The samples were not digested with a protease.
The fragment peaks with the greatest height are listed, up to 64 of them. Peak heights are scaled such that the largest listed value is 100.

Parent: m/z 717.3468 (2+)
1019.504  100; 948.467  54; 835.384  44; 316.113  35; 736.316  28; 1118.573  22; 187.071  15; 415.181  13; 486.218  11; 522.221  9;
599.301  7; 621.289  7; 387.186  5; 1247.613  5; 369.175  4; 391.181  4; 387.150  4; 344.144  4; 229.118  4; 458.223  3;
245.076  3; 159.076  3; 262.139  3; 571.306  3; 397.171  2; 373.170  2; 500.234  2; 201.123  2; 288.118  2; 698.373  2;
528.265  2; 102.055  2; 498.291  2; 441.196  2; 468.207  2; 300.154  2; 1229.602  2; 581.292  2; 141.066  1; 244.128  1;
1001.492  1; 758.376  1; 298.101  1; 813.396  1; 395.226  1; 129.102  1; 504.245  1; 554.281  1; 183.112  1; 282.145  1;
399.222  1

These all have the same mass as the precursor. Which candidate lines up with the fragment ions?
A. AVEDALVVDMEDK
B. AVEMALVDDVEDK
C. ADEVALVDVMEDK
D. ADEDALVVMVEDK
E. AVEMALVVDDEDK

Option C. For the b and y ions, the match counts are 12 for A, 3 for B, 17 for C, 8 for D and 3 for E.

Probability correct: 99%
Fragment annotation: 1019.504 [y9], 948.467 [y8], 835.384 [y7], 316.113 [b3], 736.316 [y6], 1118.573 [y10], 187.071 [b2], 415.181 [b4], 486.218 [b5], 522.221 [y4], 599.301 [b6], 621.289 [y5], 387.186 [a4], 1247.613 [y11], 391.181 [y3], 344.144 [internal DEV], 229.118 [internal EV], 458.223 [a5], 245.076 [internal DE], 159.076 [a2], 262.139 [y2], 571.306 [a6], 397.171 [b4-18], 373.170 [y3-18], 201.123 [internal EV-28], 288.118 [a3], 698.373 [b7], 102.055 [E immonium], 468.207 [b5-18], 300.154 [internal EVA], 1229.602 [y11-18], 581.292 [b6-18], 244.128 [y2-18], 1001.492 [y9-18], 298.101 [b3-18], 813.396 [b8], 129.102 [y1-18], 282.145 [internal EVA-18], 399.222 [internal ALVD]